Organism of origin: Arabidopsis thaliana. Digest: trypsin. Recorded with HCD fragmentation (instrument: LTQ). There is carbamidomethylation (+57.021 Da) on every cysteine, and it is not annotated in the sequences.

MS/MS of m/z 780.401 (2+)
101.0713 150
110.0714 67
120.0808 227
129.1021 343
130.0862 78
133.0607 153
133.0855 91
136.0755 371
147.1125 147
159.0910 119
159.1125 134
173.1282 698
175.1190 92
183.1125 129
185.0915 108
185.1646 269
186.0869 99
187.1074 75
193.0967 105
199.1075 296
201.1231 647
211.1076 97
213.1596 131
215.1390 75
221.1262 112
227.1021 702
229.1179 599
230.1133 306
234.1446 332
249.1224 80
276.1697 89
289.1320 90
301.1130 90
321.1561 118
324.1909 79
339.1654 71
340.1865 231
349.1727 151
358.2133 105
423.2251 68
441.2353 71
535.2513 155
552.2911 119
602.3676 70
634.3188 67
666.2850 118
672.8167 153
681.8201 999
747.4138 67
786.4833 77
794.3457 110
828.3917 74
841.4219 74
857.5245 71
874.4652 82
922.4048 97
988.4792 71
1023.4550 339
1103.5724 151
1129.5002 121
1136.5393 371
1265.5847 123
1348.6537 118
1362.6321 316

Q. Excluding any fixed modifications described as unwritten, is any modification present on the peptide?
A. The answer is no.

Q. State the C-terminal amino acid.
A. The residue is asparagine (N).

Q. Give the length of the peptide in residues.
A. It has 14 residues.

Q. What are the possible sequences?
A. {"EVIDPSATIEFKPN": "99%"}

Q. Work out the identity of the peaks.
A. 133.06 y1; 230.11 y2; 634.32 y5; 1103.57 y10; 552.29 y10^2; 229.12 b2; 211.11 b2-H2O; 324.19 b3-H2O; 201.12 a2; 120.08 imm. F

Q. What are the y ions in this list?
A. y1, y2, y5 and y10.